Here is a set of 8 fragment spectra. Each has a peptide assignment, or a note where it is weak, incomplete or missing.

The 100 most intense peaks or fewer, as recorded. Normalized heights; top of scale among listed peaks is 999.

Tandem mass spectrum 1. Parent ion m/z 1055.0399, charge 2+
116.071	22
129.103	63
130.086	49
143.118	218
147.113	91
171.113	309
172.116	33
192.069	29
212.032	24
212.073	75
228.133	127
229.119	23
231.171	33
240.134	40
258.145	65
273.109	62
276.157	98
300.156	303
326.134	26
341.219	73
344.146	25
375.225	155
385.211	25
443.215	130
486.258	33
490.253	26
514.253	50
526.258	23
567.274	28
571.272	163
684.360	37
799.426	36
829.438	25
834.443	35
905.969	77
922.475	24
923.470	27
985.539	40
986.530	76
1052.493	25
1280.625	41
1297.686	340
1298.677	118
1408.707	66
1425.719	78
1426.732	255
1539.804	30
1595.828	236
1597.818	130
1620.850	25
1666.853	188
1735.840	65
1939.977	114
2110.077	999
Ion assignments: 129.103 y1-H2O, 130.086 y1-NH3, 143.118 a2, 147.113 y1, 171.113 b2, 172.116 b2 isotope, 229.119 int(VE), 258.145 y2-H2O, 273.109 int(EE(me)), 276.157 y2, 300.156 b3, 326.134 int(EE(me)A-H2O), 344.146 int(EE(me)A), 375.225 y3, 385.211 int(E(me)AGI), 443.215 b4, 486.258 a5, 490.253 y4, 514.253 b5, 571.272 b6, 684.360 b7, 829.438 y7, 985.539 y8, 1408.707 y12-NH3, 1425.719 y12, 1595.828 y14, 1666.853 y15
Peptide call: AVEE(me)AGIEPVDRPEIDVEK (very likely)
Measured neutral mass: 2108.065 Da

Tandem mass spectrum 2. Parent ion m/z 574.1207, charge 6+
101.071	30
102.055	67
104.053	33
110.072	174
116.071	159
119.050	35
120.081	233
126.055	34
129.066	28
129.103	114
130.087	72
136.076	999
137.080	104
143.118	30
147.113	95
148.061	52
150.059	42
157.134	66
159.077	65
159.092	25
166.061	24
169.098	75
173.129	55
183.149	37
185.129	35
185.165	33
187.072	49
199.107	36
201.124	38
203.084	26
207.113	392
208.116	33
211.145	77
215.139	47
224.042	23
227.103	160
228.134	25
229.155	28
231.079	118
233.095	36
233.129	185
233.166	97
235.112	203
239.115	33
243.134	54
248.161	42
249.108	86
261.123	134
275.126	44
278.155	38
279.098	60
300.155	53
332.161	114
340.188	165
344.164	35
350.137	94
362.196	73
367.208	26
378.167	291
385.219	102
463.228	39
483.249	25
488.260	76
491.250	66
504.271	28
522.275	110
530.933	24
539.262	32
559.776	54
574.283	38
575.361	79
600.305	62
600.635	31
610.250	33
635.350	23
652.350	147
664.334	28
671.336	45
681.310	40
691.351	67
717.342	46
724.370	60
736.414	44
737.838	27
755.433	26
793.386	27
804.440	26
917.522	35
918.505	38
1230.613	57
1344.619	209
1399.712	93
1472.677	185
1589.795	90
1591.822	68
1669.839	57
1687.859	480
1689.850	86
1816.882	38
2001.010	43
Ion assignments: 102.055 Imm-E, 104.053 Imm-M, 110.072 Imm-H, 116.071 y2-NH3^2, 129.103 y1-H2O, 130.087 y1-NH3, 136.076 Imm-Y, 137.080 Imm-Y isotope, 147.113 y1, 157.134 int(AL-CO), 159.077 int(DA-CO), 183.149 int(LP-CO), 185.129 int(AL), 187.072 int(DA), 199.107 int(PE-CO), 207.113 a2, 208.116 a2 isotope, 211.145 int(LP), 215.139 int(TI), 227.103 int(PE), 233.095 int(TM), 233.129 int(PY-CO), 235.112 b2, 239.115 int(HT), 243.134 int(EL), 248.161 y2, 261.123 int(PY), 275.126 int(HH), 279.098 int(YD), 300.155 int(DAL), 332.161 int(PYA), 340.188 int(LPE), 350.137 int(AYD), 367.208 y3-H2O, 378.167 b3, 385.219 y3, 463.228 int(PHID), 491.250 b4, 504.271 y4-H2O, 522.275 y4, 530.933 y13^3, 600.305 int(PELPY), 610.250 int(PYAYD), 635.350 y5, 671.336 int(PELPYA), 717.342 b6, 736.414 y6, 1669.839 y14-H2O, 1687.859 y14, 1816.882 y15, 2001.010 y17
Peptide call: AYE(me)LPELPYAYDALEPHIDKETMTIHHTK (very likely)
Measured neutral mass: 3438.681 Da

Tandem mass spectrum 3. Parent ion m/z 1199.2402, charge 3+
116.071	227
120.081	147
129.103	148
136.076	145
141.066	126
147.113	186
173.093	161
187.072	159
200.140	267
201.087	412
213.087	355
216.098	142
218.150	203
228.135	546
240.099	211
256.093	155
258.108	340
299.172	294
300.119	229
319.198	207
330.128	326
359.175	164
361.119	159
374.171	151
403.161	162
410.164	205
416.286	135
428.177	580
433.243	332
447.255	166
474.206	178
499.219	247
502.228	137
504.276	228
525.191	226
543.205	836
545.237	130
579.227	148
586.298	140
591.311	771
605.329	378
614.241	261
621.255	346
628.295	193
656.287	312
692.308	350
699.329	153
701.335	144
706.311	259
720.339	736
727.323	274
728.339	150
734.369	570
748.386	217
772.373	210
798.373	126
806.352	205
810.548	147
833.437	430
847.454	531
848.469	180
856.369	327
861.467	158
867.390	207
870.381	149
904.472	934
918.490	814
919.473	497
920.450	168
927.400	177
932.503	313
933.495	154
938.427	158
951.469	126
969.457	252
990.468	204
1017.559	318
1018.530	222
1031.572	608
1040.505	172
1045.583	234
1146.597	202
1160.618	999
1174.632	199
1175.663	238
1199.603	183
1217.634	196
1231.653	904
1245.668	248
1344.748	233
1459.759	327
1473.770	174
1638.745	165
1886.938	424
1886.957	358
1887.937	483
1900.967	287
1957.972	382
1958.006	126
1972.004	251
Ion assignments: 120.081 Imm-F, 129.103 y1-H2O, 136.076 Imm-Y, 147.113 y1, 173.093 a2, 200.140 y2-H2O, 201.087 b2, 218.150 y2, 299.172 int(AIN), 300.119 int(PDS), 319.198 y3, 330.128 b3, 359.175 y7-NH3^2, 361.119 int(ADC[+71.0371]), 374.171 int(SANT), 428.177 int(PDSQ), 433.243 y4, 474.206 int(DC[+71.0371]AI), 504.276 y5, 543.205 int(PDSQD), 591.311 y6, 621.255 b5, 656.287 int(PDSQDL), 734.369 y7, 847.454 y8, 867.390 b7, 918.490 y9, 938.427 b8, 1031.572 y10, 1160.618 y11, 1231.653 y12, 1344.748 y13, 1459.759 y14, 1638.745 b14, 1886.938 y18, 1887.937 y18 isotope, 1957.972 y19
Peptide call: GE[+14.0157]EQYVFADC[+71.0371]AINIAPDSQDLAEIAIE[+14.0157]SANTAK (long shot); or GEE[+14.0157]QYVFADC[+71.0371]AINIAPDSQDLAEIAIE[+14.0157]SANTAK (long shot)
Too few site-determining ions to place the modification firmly.
Measured neutral mass: 3594.699 Da

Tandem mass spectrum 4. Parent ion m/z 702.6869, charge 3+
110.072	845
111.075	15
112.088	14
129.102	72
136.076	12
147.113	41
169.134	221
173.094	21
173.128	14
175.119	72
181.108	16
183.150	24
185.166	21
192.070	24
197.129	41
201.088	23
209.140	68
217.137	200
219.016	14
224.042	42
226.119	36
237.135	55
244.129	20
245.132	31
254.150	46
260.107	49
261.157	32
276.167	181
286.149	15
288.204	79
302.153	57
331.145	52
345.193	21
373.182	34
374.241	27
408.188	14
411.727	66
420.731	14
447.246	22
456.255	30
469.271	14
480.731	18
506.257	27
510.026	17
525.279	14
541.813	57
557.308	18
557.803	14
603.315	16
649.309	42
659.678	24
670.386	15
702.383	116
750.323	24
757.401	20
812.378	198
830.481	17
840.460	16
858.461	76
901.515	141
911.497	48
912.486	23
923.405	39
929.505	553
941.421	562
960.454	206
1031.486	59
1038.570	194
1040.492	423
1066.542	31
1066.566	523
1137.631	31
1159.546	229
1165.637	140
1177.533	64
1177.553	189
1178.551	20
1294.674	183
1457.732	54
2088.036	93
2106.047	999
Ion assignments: 110.072 Imm-H, 111.075 Imm-H isotope, 112.088 Imm-R-NH3, 136.076 Imm-Y, 173.094 int(TA), 175.119 y1, 209.140 int(HV-CO), 237.135 int(HV), 276.167 y2, 286.149 b2, 420.731 b8-H2O^2, 456.255 b4, 506.257 y4, 525.279 b10-NH3^2, 557.308 b5, 649.309 y5, 670.386 b6, 812.378 y6, 840.460 b8-H2O, 858.461 b8, 901.515 a9, 911.497 b9-H2O, 912.486 b9-NH3, 923.405 y7-H2O, 929.505 b9, 941.421 y7, 1038.570 a10, 1040.492 y8, 1066.566 b10, 1137.631 a11, 1159.546 y9-H2O, 1165.637 b11, 1177.553 y9, 1178.551 y9 isotope, 1294.674 b12, 1457.732 b13, 2106.047 parent
Peptide call: ERGITISTAHVEYE(me)TETR (very likely)
Measured neutral mass: 2105.039 Da

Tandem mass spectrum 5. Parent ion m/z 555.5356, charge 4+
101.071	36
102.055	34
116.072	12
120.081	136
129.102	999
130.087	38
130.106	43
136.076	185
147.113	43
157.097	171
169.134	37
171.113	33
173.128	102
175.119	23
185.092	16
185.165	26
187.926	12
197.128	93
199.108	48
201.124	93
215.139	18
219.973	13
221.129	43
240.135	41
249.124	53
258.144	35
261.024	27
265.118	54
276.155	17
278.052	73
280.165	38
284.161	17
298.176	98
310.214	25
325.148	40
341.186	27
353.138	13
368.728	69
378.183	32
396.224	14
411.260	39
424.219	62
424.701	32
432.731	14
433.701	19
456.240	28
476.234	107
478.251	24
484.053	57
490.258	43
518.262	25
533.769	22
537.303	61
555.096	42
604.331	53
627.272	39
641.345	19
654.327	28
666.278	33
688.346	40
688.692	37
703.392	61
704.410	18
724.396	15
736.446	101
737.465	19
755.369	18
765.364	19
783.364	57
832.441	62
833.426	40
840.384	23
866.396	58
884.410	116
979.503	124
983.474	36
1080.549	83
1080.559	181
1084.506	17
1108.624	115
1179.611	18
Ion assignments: 102.055 Imm-E, 120.081 Imm-F, 129.102 a2, 130.087 y1-NH3, 130.106 a2 isotope, 147.113 y1, 157.097 b2, 173.128 int(VT-CO), 201.124 int(VT), 221.129 int(TF-CO), 249.124 int(TF), 258.144 a3, 276.155 y2, 476.234 y4, 490.258 y8^2, 604.331 y5, 688.346 y18^3, 703.392 y6, 755.369 a7, 783.364 b7, 832.441 y7, 840.384 b8, 979.503 y8, 1080.559 y9
Peptide call: GVEERPDGVTVTFEVKGE(me)EK (very likely)
Measured neutral mass: 2218.113 Da

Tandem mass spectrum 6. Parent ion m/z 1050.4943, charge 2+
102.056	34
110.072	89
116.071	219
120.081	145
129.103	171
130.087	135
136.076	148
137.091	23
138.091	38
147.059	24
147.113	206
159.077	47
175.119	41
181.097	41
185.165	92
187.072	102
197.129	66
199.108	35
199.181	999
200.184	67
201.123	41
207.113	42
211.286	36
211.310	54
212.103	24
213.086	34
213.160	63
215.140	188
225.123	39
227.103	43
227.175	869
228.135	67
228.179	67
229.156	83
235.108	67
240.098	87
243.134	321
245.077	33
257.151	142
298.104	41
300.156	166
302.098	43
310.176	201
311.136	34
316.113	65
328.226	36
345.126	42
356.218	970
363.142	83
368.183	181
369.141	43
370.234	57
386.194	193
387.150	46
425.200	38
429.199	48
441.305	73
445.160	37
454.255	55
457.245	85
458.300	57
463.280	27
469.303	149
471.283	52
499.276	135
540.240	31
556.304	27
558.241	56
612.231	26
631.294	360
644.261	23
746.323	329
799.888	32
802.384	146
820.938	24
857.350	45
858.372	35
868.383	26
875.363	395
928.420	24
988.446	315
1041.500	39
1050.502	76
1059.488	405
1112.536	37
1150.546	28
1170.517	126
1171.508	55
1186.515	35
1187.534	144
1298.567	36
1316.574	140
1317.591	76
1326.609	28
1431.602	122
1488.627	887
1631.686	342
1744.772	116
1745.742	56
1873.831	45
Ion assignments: 102.056 Imm-E, 120.081 Imm-F, 129.103 y1-H2O, 130.087 y1-NH3, 136.076 Imm-Y, 147.113 y1, 199.181 a2, 200.184 a2 isotope, 215.140 int(IE-CO), 225.123 int(IE-H2O), 227.175 b2, 228.179 b2 isotope, 229.156 int(LE[+14.0157]-CO), 243.134 int(IE), 245.077 int(DE), 257.151 int(LE[+14.0157]), 298.104 int(E[+14.0157]GD-H2O), 302.098 int(GDE), 310.176 y2, 316.113 int(E[+14.0157]GD), 328.226 a3, 356.218 b3, 368.183 int(ELE[+14.0157]-H2O), 386.194 int(ELE[+14.0157]), 429.199 int(LE[+14.0157]GD), 441.305 a4, 445.160 int(E[+14.0157]GDE), 457.245 y3, 469.303 b4, 499.276 int(IELE[+14.0157]), 631.294 y4, 746.323 y5, 857.350 y6-H2O, 875.363 y6, 928.420 y15-H2O^2, 988.446 y7, 1041.500 b9, 1050.502 parent^2, 1059.488 y8, 1112.536 b10, 1170.517 y9-NH3, 1187.534 y9, 1298.567 y10-H2O, 1316.574 y10, 1431.602 y11, 1488.627 y12, 1631.686 y13, 1744.772 y14, 1873.831 y15
Peptide call: LIELE[+14.0157]GDEQALEDC[+71.0371]FYK (toss-up)
Measured neutral mass: 2098.974 Da

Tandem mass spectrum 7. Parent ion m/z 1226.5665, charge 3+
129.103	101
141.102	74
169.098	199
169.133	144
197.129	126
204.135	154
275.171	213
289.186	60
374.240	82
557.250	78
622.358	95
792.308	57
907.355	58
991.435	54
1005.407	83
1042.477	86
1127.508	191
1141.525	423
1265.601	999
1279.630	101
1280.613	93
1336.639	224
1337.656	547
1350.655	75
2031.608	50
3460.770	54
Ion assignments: 129.103 y1-H2O, 141.102 int(PA-CO), 169.098 int(PA), 169.133 int(VP-CO), 197.129 int(VP), 204.135 y2, 275.171 y3, 374.240 y4, 557.250 b5, 622.358 y6, 1042.477 b10, 1141.525 b11, 1265.601 y12, 1336.639 y13, 1337.656 b13
Peptide call: GQYHAGE(me)IDGVPVPAYTDEDNVAPDSNTETFVAGK (long shot); or GQYHAGEID(me)GVPVPAYTDEDNVAPDSNTETFVAGK (long shot)
Too few site-determining ions to place the modification firmly.
Measured neutral mass: 3676.678 Da

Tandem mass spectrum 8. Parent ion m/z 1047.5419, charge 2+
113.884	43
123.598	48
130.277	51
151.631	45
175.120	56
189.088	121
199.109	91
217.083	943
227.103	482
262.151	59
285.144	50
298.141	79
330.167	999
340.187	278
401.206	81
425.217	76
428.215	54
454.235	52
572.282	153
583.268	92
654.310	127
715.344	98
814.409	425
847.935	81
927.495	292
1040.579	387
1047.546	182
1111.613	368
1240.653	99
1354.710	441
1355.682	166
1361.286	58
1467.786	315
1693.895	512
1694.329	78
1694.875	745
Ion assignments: 175.120 y1, 189.088 a2, 199.109 int(PE-CO), 217.083 b2, 227.103 int(PE), 262.151 y2, 298.141 int(APE), 330.167 b3, 340.187 int(PEI), 401.206 b4, 425.217 y3, 428.215 int(INEA), 572.282 y4, 654.310 int(PEINEA), 715.344 y5, 814.409 y6, 927.495 y7, 1040.579 y8, 1047.546 parent^2, 1111.613 y9, 1240.653 y10, 1354.710 y11, 1467.786 y12, 1693.895 y14
Peptide call: SELAPEINEALIVE(me)FYSR (very likely)
Measured neutral mass: 2093.069 Da

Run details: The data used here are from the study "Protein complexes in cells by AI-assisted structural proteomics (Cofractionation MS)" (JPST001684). The sample was obtained from Bacillus subtilis subsp. subtilis str. 168. Digest: trypsin. What were the spectra measured on? Q Exactive.